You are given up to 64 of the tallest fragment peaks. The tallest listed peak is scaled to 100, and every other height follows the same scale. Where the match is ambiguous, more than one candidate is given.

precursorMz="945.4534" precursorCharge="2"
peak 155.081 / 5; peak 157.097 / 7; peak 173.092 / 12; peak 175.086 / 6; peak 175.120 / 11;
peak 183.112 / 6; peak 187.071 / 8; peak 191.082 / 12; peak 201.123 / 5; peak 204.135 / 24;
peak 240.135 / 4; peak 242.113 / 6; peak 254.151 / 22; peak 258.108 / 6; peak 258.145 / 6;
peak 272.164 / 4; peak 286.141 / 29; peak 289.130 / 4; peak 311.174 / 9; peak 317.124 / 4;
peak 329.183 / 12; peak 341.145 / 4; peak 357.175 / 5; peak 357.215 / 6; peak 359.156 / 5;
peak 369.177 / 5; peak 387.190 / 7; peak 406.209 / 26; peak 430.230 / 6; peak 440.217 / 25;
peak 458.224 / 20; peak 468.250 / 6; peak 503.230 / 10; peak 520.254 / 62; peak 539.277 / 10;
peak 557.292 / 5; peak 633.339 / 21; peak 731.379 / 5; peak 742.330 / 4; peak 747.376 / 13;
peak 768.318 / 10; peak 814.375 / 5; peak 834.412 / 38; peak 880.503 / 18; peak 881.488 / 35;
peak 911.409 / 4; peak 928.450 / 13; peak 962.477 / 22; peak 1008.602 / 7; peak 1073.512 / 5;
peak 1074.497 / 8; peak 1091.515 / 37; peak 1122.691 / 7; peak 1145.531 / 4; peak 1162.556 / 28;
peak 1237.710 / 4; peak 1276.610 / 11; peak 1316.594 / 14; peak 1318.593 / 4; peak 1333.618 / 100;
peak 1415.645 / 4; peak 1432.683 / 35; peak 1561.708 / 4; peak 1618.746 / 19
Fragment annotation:
204.135 → y(2)+ +GK
406.209 → y(3)+ +W(+15.99)
520.254 → y(4)+ +N
633.339 → y(5)+ +I
747.376 → y(6)+ +N
834.412 → y(7)+ +S
962.477 → y(8)+ +Q
1091.515 → y(9)+ +E
1162.556 → y(10)+ +A
1276.610 → y(11)+ +N
1333.618 → y(12)+ +G
1432.683 → y(13)+ +V
1561.708 → y(14)+ +E
1618.746 → y(15)+ +G
173.092 → b(2)+ +AT
272.164 → b(3)+ +V
329.183 → b(4)+ +G
458.224 → b(5)+ +E
557.292 → b(6)+ +V
928.450 → b(10)+
503.230 → y(4)-NH3+
1073.512 → y(9)-H2O+
1074.497 → y(9)-NH3+
1145.531 → y(10)-NH3+
1316.594 → y(12)-NH3+
1415.645 → y(13)-NH3+
155.081 → b(2)-H2O+
254.151 → b(3)-H2O+
311.174 → b(4)-H2O+
440.217 → b(5)-H2O+
539.277 → b(6)-H2O+
911.409 → b(10)-NH3+
430.230 → a(5)+
157.097 → internal VG
183.112 → internal TV-H2O
187.071 → internal GE
201.123 → internal TV
240.135 → internal TVG-H2O
258.108 → internal EQ
258.145 → internal TVG
286.141 → internal VGE
289.130 → internal NW(+15.99)-CO
317.124 → internal NW(+15.99)
387.190 → internal TVGE
Leading candidate: ATVGEVGNAEQSNINW(+15.99)GK
Assignment confidence: strong, 90%
Modified residues: oxidation on W16 | Monoisotopic mass: 1888.8915 Da | Precursor mass error: +0.4 ppm | Species: Streptomyces rimosus | Neutral mass: 1888.892 Da | Order not fixed by the main ion series: A1-T2, G17-K18

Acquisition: The sample comes from Streptomyces rimosus subsp. rimosus. Recorded for this sample: material: cells. Protease for the digest: trypsin. Instrument used: Q Exactive HF. Fragments with a clear isotope pattern were recalculated as singly charged ions.